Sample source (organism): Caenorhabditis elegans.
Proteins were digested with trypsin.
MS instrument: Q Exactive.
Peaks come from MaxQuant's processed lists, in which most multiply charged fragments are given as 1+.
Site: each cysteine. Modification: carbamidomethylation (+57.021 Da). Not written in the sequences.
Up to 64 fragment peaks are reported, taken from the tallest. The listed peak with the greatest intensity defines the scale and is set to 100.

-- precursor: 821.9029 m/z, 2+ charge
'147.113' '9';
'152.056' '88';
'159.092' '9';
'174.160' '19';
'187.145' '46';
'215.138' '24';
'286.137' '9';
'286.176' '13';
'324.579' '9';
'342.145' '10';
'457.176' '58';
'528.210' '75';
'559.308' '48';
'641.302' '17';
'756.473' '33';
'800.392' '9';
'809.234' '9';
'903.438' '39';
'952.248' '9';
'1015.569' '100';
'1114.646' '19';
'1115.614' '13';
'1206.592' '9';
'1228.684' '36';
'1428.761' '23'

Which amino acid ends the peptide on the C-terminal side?
Lysine, K.

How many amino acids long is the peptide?
Number of residues: 15.

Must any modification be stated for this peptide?
Yes, this peptide has cyclisation to pyroglutamate on the N-terminus.

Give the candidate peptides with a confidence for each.
[Gln->pyro-Glu]-QMVDALVESQPSVEK [very strong, 99%]

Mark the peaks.
y1 = 147.113, y5 = 559.308, y8 = 903.438, y10 = 1115.614, b3 = 342.145, b4 = 457.176, b5 = 528.210, b6 = 641.302, internal-VDA = 286.137

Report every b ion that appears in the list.
b3, b4, b5 and b6.

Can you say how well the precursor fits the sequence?
The error is -0.5 ppm, given a calculated m/z of 821.9033.